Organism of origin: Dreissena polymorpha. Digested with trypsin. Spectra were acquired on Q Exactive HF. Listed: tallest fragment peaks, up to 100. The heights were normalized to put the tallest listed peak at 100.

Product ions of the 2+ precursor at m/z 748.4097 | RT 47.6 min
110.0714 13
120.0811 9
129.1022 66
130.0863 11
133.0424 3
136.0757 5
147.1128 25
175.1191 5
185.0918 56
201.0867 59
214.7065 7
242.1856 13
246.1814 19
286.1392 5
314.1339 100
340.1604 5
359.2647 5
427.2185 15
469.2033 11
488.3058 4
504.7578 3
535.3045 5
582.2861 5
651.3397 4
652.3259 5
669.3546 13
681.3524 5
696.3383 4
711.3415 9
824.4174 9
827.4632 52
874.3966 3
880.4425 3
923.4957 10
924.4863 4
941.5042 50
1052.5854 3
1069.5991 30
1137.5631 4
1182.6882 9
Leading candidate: [Acetyl]-AAEIKNPNQELVK [99%]
Modifications: acetylation on the N-terminus
Chemical formula: C65H110N18O22
Matched intensity: 89%
Bonds covered: 10 of 12
From protein: Mitogen-activated protein kinase (DPMN_007746, A0A9D4MWR7)
Peak identities:
* 129.1022 = y1-H2O
* 130.0863 = y1-NH3
* 147.1128 = y1
* 185.0918 = b2
* 201.0867 = AE internal
* 242.1856 = IK internal
* 246.1814 = y2
* 286.1392 = a3
* 314.1339 = b3
* 340.1604 = PNQ internal
* 359.2647 = y3
* 427.2185 = b4
* 469.2033 = PNQE internal
* 488.3058 = y4
* 504.7578 = b9^2
* 535.3045 = y9^2
* 582.2861 = PNQEL internal
* 651.3397 = b6-H2O
* 652.3259 = b6-NH3
* 669.3546 = b6
* 681.3524 = PNQELV internal
* 827.4632 = y7
* 880.4425 = b8
* 923.4957 = y8-H2O
* 924.4863 = y8-NH3
* 941.5042 = y8
* 1069.5991 = y9
* 1137.5631 = b10
* 1182.6882 = y10